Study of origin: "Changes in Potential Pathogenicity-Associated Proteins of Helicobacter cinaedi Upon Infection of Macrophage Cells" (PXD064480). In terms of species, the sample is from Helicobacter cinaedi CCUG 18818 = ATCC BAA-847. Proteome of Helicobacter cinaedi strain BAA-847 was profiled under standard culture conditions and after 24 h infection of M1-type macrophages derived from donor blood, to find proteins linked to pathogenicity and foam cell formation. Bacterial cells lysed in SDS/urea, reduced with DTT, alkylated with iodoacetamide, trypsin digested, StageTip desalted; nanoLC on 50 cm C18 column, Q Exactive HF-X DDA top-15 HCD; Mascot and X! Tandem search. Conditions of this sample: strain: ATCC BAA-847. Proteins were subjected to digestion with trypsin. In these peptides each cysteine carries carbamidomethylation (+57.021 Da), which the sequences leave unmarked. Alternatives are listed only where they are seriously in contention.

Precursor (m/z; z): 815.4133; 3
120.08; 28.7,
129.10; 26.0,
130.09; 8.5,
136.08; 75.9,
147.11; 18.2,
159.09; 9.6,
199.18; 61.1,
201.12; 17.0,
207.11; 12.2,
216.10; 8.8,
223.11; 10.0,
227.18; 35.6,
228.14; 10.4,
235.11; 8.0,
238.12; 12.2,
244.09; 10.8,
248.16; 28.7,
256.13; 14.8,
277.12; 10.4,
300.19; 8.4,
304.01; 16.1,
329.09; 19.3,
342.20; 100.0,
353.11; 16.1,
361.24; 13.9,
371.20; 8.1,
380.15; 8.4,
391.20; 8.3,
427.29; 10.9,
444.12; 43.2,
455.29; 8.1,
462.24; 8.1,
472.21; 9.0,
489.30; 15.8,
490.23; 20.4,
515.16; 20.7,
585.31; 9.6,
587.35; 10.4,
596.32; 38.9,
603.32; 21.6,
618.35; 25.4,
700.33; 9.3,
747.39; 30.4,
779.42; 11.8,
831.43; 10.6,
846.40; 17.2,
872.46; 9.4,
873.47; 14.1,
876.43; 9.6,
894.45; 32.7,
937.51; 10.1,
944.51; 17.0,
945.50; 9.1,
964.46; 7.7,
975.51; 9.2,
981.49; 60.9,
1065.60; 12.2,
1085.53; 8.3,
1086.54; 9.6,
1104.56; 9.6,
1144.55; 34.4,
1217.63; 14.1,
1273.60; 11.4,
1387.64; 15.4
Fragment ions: {"imm. F": 120.08, "y1-H2O": 129.10, "y1-NH3": 130.09, "imm. Y": 136.08, "y1": 147.11, "a2": 199.18, "int YA-CO": 207.11, "int NE-CO": 216.10, "b2": 227.18, "int LN": 228.14, "int YA": 235.11, "int PGT-H2O": 238.12, "int NE": 244.09, "y2": 248.16, "int PGT": 256.13, "int FE": 277.12, "b3": 342.20, "y3": 361.24, "int EYS": 380.15, "a4": 427.29, "b4": 455.29, "int YALN": 462.24, "y4": 489.30, "int PGTYA": 490.23, "int PGTYAL": 603.32, "y5": 618.35, "y6": 747.39, "b8": 873.47, "y7": 894.45, "b9": 944.51, "y8-NH3": 964.46, "y8": 981.49, "y9": 1144.55, "y10": 1273.60, "y11": 1387.64}
Candidate: IIDLPGTYALNEYSFEEQITK
How sure: 0.99
Alternatives: none close
PTMs: none
Monoisotopic mass: 2443.2159 Da
Precursor mass error: +0.9 ppm
Bonds covered: 16 of 20
Protein match: Ferrous iron transport protein B (feoB, A0AAI8MN97)
Organism: Helicobacter cinaedi
Measured neutral mass: 2443.218 Da
Stretches of unproven order: P5-Y8